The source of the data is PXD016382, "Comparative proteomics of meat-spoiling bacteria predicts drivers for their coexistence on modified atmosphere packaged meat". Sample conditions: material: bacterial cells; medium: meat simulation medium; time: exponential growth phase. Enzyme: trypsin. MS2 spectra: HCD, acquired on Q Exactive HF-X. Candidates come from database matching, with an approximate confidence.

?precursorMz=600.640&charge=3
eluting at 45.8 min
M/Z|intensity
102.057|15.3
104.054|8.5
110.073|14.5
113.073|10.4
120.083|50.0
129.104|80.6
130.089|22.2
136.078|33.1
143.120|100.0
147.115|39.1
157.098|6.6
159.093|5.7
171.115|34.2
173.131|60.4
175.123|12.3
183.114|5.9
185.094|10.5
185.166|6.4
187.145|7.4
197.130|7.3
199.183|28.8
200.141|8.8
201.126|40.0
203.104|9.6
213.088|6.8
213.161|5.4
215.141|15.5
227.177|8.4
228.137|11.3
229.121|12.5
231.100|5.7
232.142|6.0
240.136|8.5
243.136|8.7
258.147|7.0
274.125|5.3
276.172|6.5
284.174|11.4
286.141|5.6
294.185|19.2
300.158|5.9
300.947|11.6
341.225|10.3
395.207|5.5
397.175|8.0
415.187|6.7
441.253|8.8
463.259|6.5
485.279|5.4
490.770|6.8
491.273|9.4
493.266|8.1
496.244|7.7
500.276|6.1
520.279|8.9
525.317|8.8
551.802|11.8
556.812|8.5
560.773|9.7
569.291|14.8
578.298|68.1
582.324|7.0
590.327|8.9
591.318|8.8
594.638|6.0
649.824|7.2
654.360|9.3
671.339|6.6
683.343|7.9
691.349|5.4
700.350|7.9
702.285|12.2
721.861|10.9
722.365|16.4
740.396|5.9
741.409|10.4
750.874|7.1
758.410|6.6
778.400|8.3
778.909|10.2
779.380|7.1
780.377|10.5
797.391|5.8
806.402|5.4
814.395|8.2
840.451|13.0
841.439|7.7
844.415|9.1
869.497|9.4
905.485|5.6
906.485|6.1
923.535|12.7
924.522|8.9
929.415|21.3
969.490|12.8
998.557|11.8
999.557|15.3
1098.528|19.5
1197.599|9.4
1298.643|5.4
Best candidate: GLETTTVQ(deam)EWELQHK
Reliability: high, 99%
PTMs: deamidation on Q8 | Calculated monoisotopic mass: 1798.8737 Da | Matched intensity: 34% | From protein: Glucose 1-dehydrogenase (RAK27_07250, A0AAW9K847) | Residues: 93-107 | Observed mass: 1798.898 Da | Order not fixed by the main ion series: G1-L2, L12-Q13
Ion assignments:
143.120  a2
129.104  y1-H2O
147.115  y1
171.115  b2
130.089  y1-NH3
1098.528  y8
102.057  imm E
110.073  imm H
840.451  y6
969.490  y7
284.174  y2
1197.599  y9
654.360  y5
525.317  y4
814.395  b8-NH3
700.350  y11^2+
649.824  y10^2+
750.874  y12^2+
594.638  parent-H2O^3+
300.158  b3
159.093  imm W
395.207  y3-NH3
806.402  y13-H2O^2+
691.349  y11-H2O^2+
1298.643  y10